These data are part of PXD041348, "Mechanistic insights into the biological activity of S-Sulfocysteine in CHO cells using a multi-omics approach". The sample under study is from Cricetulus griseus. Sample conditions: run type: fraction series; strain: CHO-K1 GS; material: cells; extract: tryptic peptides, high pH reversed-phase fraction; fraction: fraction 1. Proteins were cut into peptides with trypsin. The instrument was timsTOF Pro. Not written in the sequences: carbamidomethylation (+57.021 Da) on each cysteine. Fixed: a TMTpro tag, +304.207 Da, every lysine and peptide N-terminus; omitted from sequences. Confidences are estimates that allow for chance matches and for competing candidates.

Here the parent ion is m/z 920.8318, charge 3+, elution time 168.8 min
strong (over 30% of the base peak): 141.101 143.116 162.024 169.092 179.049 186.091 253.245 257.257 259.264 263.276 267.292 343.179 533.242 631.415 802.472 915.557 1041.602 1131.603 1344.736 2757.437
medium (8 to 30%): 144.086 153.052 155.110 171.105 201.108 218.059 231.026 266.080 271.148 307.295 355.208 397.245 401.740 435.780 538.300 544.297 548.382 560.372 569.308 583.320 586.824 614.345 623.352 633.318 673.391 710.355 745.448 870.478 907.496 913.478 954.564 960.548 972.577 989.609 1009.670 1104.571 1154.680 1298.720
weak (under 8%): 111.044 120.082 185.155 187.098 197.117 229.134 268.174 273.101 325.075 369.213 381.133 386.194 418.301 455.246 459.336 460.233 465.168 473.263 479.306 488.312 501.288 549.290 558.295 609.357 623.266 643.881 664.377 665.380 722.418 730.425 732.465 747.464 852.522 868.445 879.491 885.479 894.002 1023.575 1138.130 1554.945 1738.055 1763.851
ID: IAAANGIGCLVIGQNGILSTPAVSC
Est. probability: 90%
Other candidates: none close
Matched intensity: 23% | Bond coverage: 10 of 24 | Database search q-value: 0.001 | Protein: Phosphoglucomutase-1 (Pgm1, A0A8C2N9R4) | Protein positions: 77-101
Fragment ions:
- y1, 179.05
- y2, 266.08
- int. TPAV, 369.21
- b1, 418.30
- y5, 533.24
- b3, 560.37
- b4, 631.42
- b5, 745.45
- b6, 802.47
- b7, 915.56
- b8-H2O, 954.56
- b8, 972.58